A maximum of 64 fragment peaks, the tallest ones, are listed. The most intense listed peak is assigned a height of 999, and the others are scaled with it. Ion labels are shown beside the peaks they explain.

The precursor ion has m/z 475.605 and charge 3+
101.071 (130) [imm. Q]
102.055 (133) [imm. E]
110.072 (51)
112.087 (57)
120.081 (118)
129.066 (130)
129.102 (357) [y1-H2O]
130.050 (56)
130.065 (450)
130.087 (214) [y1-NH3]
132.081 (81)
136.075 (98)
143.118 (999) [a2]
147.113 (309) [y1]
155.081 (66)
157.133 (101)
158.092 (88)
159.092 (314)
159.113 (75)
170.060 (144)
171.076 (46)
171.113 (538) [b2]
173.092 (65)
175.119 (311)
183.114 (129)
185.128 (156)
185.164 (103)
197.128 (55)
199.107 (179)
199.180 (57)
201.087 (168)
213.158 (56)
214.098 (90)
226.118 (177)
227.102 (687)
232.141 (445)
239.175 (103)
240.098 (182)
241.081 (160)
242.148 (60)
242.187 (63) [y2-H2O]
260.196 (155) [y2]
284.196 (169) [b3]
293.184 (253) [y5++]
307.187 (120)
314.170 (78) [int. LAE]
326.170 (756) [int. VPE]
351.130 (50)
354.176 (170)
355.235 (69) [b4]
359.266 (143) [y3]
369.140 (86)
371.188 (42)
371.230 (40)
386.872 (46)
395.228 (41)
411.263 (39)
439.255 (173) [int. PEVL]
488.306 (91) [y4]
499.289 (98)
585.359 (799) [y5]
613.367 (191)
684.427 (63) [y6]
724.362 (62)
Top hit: AVLAEEQVPEVLK
Assignment confidence: 99%
Modified residues: none | Theoretical neutral mass: 1423.7922 Da | Share of listed intensity explained: 48% | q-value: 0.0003 | Organism: Priestia megaterium | Order taken from the database: A1-V2, E5-Q7

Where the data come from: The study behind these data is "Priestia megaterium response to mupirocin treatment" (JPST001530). The sample was obtained from Priestia megaterium NBRC 15308 = ATCC 14581. Experimental condition: strain: NBRC 15308 (ATCC 14581). Protease used: trypsin. Acquired on Q Exactive.